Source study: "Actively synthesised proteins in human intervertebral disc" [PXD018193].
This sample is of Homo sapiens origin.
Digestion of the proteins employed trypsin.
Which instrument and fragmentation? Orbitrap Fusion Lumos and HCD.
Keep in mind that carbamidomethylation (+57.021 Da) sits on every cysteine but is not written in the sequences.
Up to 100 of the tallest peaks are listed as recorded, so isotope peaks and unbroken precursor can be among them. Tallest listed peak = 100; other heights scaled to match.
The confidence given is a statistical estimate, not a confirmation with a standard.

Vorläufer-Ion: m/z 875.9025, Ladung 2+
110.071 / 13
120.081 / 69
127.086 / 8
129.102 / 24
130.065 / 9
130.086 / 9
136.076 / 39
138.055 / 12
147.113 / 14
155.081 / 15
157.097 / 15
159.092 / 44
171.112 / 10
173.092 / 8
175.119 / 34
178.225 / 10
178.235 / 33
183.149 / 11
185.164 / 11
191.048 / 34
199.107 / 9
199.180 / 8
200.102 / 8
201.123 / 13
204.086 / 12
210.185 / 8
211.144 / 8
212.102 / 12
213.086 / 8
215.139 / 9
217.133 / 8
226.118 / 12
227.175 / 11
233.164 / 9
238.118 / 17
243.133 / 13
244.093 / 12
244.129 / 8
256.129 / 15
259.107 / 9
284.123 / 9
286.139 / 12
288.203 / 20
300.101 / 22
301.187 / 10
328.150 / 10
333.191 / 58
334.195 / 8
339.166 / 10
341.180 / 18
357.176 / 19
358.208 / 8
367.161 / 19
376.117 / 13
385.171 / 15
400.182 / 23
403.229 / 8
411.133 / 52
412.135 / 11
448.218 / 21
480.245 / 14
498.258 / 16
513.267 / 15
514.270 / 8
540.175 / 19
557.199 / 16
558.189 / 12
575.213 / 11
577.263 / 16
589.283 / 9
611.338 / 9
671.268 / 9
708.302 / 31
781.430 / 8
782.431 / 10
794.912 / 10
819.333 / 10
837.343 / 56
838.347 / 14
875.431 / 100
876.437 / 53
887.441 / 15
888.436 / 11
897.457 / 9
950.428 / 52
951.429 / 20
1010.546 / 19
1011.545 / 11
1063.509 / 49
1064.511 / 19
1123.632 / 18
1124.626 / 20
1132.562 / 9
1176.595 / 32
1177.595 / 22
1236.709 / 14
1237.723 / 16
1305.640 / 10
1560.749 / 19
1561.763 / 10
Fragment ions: 129.102 [y_1-H2O]; 130.086 [y_1-NH3]; 147.113 [y_1]; 159.092 [imm W]; 191.048 [b_1]; 238.118 [internal GPT-H2O]; 256.129 [internal GPT]; 328.150 [internal PTE]; 333.191 [y_2]; 334.195 [y_2 13C]; 376.117 [internal MED]; 385.171 [internal GPTE]; 448.218 [y_3]; 557.199 [b_5-H2O]; 575.213 [b_5]; 577.263 [y_4]; 708.302 [y_5]; 819.333 [y_6-H2O]; 837.343 [y_6]; 838.347 [y_6 13C]; 950.428 [y_7]; 951.429 [y_7 13C]; 1063.509 [y_8]; 1064.511 [y_8 13C]; 1176.595 [y_9]; 1177.595 [y_9 13C]; 1305.640 [y_10]; 1560.749 [y_13]; 1561.763 [y_13 13C]
Best candidate: [Carbamyl]-M[Oxidation]GPTELLIEMEDWK
Conf.: very likely, 90%
Mass error: -2.8 ppm
Share of listed intensity explained: 37%
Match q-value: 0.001
Source protein: Fibrinogen beta chain (FGB, P02675)
Residues: 335-348
Species: Homo sapiens
Measured neutral mass: 1749.790 Da